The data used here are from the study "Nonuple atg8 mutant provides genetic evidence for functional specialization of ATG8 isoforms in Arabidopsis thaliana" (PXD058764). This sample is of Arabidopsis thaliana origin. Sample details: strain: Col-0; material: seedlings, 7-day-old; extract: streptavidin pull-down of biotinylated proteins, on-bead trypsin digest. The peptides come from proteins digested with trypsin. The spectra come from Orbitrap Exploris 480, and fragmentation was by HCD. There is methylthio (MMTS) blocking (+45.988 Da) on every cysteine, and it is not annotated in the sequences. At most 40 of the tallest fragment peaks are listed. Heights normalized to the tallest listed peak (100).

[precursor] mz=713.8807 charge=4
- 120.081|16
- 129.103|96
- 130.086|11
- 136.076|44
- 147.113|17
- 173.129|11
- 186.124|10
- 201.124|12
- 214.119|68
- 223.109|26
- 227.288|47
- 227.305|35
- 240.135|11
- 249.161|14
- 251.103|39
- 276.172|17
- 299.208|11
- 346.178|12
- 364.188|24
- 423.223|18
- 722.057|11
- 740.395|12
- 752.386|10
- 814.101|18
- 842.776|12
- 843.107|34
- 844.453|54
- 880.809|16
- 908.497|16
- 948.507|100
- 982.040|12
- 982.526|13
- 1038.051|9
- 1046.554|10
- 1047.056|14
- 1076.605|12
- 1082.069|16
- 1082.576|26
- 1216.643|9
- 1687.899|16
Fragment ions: y8+ 948.507, y1-H2O+ 129.103, b3+ 214.119, y15++ 844.453, Y immonium 136.076, int SY 251.103, y22+++ iso1 843.107, y19++ iso1 1082.576, int SY-CO 223.109, int LSY 364.188, y3+ 423.223, int FK 276.172, y1+ 147.113, y15+ 1687.899, y16++ 908.497, y19++ 1082.069, F immonium 120.081, y18++ iso1 1047.056, int LS 201.124, y17++ 982.040, y9+ 1076.605, y22+++ 842.776, int LSY-H2O 346.178, int LS-CO 173.129, y1-NH3+ 130.086, y6+ 752.386, a3+ 186.124, y18++ 1046.554, y18-NH3++ 1038.051
Candidates:
1. GGVLSYLAEFKPLGDTQKPVTLDFEK	fairly confident, 90%
Mods: none
Theoretical neutral mass: 2851.5008 Da
Precursor error: -2.5 ppm
Explained intensity: 79%
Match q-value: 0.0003